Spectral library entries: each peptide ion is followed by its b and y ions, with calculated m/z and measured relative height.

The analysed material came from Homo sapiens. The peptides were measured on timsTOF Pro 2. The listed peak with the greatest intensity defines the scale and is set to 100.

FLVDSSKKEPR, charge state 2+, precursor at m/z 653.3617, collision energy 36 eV
- mz 1045.564 intensity 44 assignment y9
- mz 1034.552 intensity 14 assignment b9
- mz 946.495 intensity 58 assignment y8
- mz 831.468 intensity 13 assignment y7
- mz 744.436 intensity 15 assignment y6
- mz 657.404 intensity 27 assignment y5
- mz 562.287 intensity 61 assignment b5
- mz 529.309 intensity 51 assignment y4
- mz 272.172 intensity 100 assignment y2
- mz 261.160 intensity 15 assignment b2

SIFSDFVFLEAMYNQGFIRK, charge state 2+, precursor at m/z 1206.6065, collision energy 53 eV
- mz 1616.825 intensity 20 assignment y13
- mz 1469.757 intensity 38 assignment y12
- mz 1356.673 intensity 100 assignment y11
- mz 1256.620 intensity 44 assignment b11
- mz 1227.630 intensity 18 assignment y10
- mz 1156.593 intensity 55 assignment y9
- mz 1025.553 intensity 49 assignment y8
- mz 943.456 intensity 18 assignment b8
- mz 862.489 intensity 20 assignment y7
- mz 796.388 intensity 20 assignment b7
- mz 697.319 intensity 73 assignment b6
- mz 620.388 intensity 58 assignment y5
- mz 563.366 intensity 49 assignment y4
- mz 550.251 intensity 78 assignment b5
- mz 435.224 intensity 96 assignment b4
- mz 348.192 intensity 27 assignment b3

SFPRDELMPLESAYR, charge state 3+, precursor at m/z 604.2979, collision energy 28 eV
- mz 976.456 intensity 17 assignment b8
- mz 845.415 intensity 93 assignment b7
- mz 835.431 intensity 64 assignment y7
- mz 738.378 intensity 46 assignment y6
- mz 732.331 intensity 34 assignment b6
- mz 625.294 intensity 100 assignment y5
- mz 418.219 intensity 83 assignment y7++

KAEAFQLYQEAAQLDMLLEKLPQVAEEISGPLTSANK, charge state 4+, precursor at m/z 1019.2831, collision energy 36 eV
- mz 1544.289 intensity 8 assignment b27++
- mz 1479.768 intensity 29 assignment b26++
- mz 1478.727 intensity 8 assignment b13
- mz 1415.738 intensity 23 assignment y14
- mz 1415.246 intensity 41 assignment b25++
- mz 1379.728 intensity 19 assignment b24++
- mz 1362.728 intensity 24 assignment y25++
- mz 1298.699 intensity 9 assignment y24++
- mz 1279.632 intensity 27 assignment b11
- mz 1245.632 intensity 28 assignment y12
- mz 1242.157 intensity 37 assignment y23++
- mz 1217.638 intensity 44 assignment b21++
- mz 1161.096 intensity 35 assignment b20++
- mz 1119.123 intensity 34 assignment y21++
- mz 1116.589 intensity 29 assignment y11
- mz 1097.048 intensity 9 assignment b19++
- mz 1062.581 intensity 35 assignment y20++
- mz 1032.527 intensity 33 assignment b18++
- mz 1006.039 intensity 17 assignment y19++
- mz 987.547 intensity 19 assignment y10
- mz 975.985 intensity 15 assignment b17++
- mz 951.493 intensity 8 assignment b8
- mz 941.518 intensity 10 assignment y18++
- mz 919.443 intensity 35 assignment b16++
- mz 874.463 intensity 41 assignment y9
- mz 853.923 intensity 55 assignment b15++
- mz 796.409 intensity 32 assignment b14++
- mz 788.430 intensity 17 assignment b7
- mz 787.431 intensity 100 assignment y8
- mz 739.867 intensity 41 assignment b13++
- mz 730.409 intensity 33 assignment y7
- mz 708.372 intensity 46 assignment y14++
- mz 658.838 intensity 19 assignment y13++
- mz 640.320 intensity 54 assignment b11++
- mz 604.801 intensity 10 assignment b10++
- mz 558.798 intensity 8 assignment y11++
- mz 520.273 intensity 44 assignment y5
- mz 437.735 intensity 23 assignment y9++
- mz 419.225 intensity 35 assignment y4
- mz 365.708 intensity 41 assignment y7++
- mz 332.193 intensity 42 assignment y3
- mz 261.156 intensity 49 assignment y2

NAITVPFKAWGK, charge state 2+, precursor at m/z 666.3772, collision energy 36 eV
- mz 1146.667 intensity 40 assignment y10
- mz 1033.583 intensity 24 assignment y9
- mz 942.541 intensity 43 assignment b9
- mz 932.535 intensity 41 assignment y8
- mz 871.504 intensity 29 assignment b8
- mz 833.467 intensity 100 assignment y7
- mz 736.414 intensity 67 assignment y6
- mz 589.346 intensity 54 assignment y5
- mz 499.287 intensity 11 assignment b5
- mz 461.251 intensity 46 assignment y4
- mz 400.219 intensity 40 assignment b4
- mz 390.214 intensity 31 assignment y3
- mz 299.171 intensity 30 assignment b3

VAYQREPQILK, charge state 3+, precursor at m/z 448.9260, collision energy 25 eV
- mz 1011.595 intensity 23 assignment y8
- mz 727.435 intensity 43 assignment y6
- mz 623.351 intensity 100 assignment y10++
- mz 598.392 intensity 100 assignment y5
- mz 587.833 intensity 55 assignment y9++
- mz 506.301 intensity 49 assignment y8++
- mz 501.340 intensity 57 assignment y4
- mz 260.197 intensity 89 assignment y2